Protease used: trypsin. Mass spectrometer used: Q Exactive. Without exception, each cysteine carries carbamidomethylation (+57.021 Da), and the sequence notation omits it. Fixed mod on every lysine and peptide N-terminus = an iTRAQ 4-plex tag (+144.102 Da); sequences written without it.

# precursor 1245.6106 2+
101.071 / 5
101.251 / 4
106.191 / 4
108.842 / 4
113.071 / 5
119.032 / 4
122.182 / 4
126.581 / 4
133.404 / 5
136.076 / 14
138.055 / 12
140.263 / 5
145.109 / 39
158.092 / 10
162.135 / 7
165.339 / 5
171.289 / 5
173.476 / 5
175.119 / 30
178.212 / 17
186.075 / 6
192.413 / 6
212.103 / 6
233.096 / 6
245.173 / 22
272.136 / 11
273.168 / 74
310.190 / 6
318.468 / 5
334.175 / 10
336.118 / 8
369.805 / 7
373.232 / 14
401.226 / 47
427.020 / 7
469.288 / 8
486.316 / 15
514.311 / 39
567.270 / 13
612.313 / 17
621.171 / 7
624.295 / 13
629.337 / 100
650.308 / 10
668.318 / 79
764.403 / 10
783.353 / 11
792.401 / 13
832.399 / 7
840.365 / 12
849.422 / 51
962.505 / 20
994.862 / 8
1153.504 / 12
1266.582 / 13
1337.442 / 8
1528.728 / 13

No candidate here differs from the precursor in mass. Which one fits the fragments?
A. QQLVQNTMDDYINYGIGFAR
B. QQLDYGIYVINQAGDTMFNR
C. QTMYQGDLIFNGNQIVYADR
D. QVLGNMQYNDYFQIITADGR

Answer: B
Matched b and y ions per candidate: 4 for A, 14 for B, 3 for C and 2 for D.

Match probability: 99%
Fragment ions:
ion	m/z
y1	175.119
y4	567.270
y5	668.318
y7	840.365
y10	1153.504
y11	1266.582
y13	1528.728
b1	273.168
b2	401.226
b3	514.311
b4	629.337
b5	792.401
b6	849.422
b7	962.505
y1-NH3	158.092
y2-NH3	272.136
y5-H2O	650.308
b4-NH3	612.313
b6-NH3	832.399
a1	245.173
a2	373.232
a3	486.316
a5	764.403
internal TM	233.096
internal YGI	334.175
internal DYG	336.118
imm. Q	101.071
imm. Y	136.076
cleaved tag	145.109